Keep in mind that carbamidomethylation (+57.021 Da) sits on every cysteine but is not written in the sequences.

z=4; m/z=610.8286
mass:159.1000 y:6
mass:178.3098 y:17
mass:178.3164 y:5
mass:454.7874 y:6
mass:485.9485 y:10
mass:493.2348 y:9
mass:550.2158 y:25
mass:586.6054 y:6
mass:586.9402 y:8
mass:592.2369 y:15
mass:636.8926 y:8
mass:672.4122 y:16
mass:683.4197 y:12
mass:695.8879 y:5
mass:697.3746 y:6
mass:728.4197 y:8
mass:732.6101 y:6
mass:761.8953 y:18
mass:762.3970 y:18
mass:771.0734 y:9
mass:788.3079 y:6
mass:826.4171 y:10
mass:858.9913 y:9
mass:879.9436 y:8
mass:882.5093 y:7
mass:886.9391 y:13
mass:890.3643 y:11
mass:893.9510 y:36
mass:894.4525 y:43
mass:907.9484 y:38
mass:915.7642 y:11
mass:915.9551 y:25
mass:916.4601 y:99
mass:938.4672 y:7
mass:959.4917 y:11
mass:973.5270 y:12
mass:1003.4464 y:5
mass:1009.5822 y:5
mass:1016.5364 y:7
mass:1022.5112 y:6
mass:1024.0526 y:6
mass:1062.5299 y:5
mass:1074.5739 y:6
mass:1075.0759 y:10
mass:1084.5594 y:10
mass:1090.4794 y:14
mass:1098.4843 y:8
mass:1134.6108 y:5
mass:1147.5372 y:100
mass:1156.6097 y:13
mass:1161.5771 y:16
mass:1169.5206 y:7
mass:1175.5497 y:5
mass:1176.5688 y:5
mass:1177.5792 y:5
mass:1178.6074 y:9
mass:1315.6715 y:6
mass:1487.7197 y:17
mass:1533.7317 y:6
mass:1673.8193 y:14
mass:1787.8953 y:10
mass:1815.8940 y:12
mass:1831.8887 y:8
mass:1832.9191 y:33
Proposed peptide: KQSPPKKPAPVPAEPFDNTTYK
Probability: 99%
Formula: C112H174N28O33 | Neutral mass: 2439.285 Da
What each peak is:
c13²⁺ 672.41
c18²⁺ 973.53
c6 683.42
c20²⁺ 13C 1075.08
b14³⁺ 485.95
z20²⁺ 1084.56
c21³⁺ 771.07
c16²⁺ 858.99
y8²⁺ 493.23
z16²⁺ 879.94
b14²⁺ 728.42
c12²⁺ 636.89
z9 1098.48
z10 1169.52
c19²⁺ 1024.05
c8²⁺ 454.79
c20²⁺ 1074.57
z14 1533.73

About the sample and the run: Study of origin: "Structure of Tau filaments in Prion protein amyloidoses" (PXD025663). The sample derives from Homo sapiens. Sample conditions: material: frontal cortex; clinical group: Alzheimer disease; extract: sarkosyl-insoluble Tau fraction. Protease used: trypsin. Fragment spectra were generated by EThcD and measured on Orbitrap Fusion Lumos.